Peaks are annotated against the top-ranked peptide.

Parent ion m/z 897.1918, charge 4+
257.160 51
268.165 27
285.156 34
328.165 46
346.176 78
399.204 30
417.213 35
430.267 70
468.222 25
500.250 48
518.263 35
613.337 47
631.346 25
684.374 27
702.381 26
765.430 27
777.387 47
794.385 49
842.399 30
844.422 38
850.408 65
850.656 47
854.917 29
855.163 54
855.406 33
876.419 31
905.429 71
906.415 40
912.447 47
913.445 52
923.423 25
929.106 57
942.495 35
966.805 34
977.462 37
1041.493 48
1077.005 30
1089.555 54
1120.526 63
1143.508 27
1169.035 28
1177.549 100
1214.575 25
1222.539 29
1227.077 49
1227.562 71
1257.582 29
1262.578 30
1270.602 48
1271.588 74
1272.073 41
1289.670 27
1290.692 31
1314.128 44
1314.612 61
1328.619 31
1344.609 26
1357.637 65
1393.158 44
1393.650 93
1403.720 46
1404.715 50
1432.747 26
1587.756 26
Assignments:
430.267 → y4
1328.619 → y12
1587.756 → y15 +AST
794.385 → y15++
912.447 → y17++ +HV
1041.493 → y19++ +EE
1077.005 → y20++ +A
1120.526 → y21++ +S
1177.549 → y22++ +N
1227.077 → y23++ +V
1270.602 → y24++ +S
1314.128 → y25++ +S
876.419 → y25+++
1393.158 → y27++ +AS
929.106 → y27+++
966.805 → y28+++ +L
268.165 → b3 +GIP
1357.637 → b27++
905.429 → b27+++
855.406 → y8-NH3
1169.035 → y22-NH3++
328.165 → int. PFT-H2O
346.176 → int. PFT
417.213 → int. PFTA
518.263 → int. PFTAT
631.346 → int. PFTATL
1393.650 → y27++ isotope
Candidate: GIPFTATLASSSVNSAEEHVASTNEGREPTDSVPK
Posterior probability: 90%
Alternatives: none close
Molecular formula: C151H241N43O58
Share of listed intensity explained: 47%
Cleavages seen: 15 of 34
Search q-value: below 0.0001
Protein match: DNA excision repair protein ERCC-5 (ERCC5, P28715)
Protein positions: 439-473
Organism: Homo sapiens
Precursor neutral mass: 3584.738 Da

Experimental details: The sample originates from Homo sapiens. The sample: strain: HEK293T; material: cells; treatment: paclitaxel (mitotic arrest); time: mitosis; medium: DMEM with 10% fetal bovine serum; extract: anti-FLAG immunoprecipitation, in-gel digest. Peptides were generated by digestion with trypsin. MS2 spectra: HCD, acquired on Q Exactive HF.